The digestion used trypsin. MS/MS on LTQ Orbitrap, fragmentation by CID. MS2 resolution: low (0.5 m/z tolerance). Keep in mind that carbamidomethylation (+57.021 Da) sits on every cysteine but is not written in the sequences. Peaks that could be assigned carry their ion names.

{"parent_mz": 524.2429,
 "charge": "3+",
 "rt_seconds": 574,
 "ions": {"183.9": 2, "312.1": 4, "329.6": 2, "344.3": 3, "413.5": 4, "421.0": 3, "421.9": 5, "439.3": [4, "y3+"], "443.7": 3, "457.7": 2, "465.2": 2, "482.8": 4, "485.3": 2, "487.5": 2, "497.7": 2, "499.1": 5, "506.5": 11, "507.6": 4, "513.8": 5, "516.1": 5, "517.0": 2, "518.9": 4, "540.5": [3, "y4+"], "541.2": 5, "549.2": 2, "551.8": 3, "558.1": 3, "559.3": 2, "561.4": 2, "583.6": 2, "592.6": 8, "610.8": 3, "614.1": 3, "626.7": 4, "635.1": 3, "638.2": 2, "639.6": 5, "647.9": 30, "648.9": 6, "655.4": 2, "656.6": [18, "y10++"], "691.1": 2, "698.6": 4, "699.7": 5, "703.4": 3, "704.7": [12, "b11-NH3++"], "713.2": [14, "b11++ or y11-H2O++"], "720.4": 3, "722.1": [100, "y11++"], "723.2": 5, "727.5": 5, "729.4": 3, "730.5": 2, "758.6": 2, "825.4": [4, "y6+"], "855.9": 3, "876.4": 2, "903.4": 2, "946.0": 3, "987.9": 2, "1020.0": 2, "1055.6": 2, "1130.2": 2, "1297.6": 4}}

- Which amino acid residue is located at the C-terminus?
  Lysine, i.e. K.

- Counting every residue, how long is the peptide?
  12 residues.

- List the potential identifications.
  KMQENDRETYEK (99%)

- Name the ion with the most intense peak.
  m/z 722.1 is assigned as y11++, that is, the last 11 residues (MQENDRETYEK), charge 2+.

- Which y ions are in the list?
  y3, y4, y6, y10 and y11.